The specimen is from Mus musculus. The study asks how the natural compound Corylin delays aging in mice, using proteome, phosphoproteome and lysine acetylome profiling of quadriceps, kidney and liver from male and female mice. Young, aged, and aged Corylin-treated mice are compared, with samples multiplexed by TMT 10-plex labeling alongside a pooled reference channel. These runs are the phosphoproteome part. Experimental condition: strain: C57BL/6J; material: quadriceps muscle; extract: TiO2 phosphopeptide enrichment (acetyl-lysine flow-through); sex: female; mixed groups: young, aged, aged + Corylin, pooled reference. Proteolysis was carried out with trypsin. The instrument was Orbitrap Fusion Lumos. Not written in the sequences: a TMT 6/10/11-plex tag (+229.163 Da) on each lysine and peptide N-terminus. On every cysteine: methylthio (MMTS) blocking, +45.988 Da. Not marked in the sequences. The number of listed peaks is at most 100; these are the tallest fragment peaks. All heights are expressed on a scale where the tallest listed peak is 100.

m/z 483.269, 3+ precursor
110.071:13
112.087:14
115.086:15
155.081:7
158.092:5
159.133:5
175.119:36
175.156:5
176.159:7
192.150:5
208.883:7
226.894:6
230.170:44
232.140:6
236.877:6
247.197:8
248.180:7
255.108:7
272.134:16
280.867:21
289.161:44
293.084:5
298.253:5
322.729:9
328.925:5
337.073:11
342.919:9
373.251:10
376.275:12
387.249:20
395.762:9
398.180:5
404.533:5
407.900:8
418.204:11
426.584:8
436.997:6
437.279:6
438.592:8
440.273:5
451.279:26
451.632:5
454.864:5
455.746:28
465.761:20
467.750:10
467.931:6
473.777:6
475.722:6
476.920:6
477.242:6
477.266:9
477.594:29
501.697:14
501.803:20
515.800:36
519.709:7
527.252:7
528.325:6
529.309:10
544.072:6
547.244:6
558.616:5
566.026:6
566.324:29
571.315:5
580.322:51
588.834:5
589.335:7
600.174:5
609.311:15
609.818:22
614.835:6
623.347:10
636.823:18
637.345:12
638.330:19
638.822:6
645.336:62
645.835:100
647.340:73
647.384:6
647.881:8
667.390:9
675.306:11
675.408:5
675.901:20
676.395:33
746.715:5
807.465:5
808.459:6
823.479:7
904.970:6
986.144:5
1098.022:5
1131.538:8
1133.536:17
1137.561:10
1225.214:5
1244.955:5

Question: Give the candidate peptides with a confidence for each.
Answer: GKEQEENR
P(correct): 0.99

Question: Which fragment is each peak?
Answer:
mz,ion
112.087,imm(R-NH3)
158.092,y1-NH3
175.119,y1
230.170,tag ion
272.134,y2-NH3
289.161,y2
322.729,b2^2
387.249,b3^2
418.204,y3
451.279,b4^2
477.266,precursor-H2O^3
477.594,precursor-NH3^3
515.800,b5^2
547.244,y4
571.315,b6-H2O^2
580.322,b6^2
637.345,b7^2
675.306,y5

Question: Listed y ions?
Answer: y1, y2, y3, y4 and y5.

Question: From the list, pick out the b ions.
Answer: b2, b3, b4, b5, b6 and b7.

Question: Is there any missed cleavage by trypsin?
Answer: The chain stayed uncut after K2, which makes 1.

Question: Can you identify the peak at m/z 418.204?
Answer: m/z 418.204 is y3: the last 3 residues (ENR), charge 1+.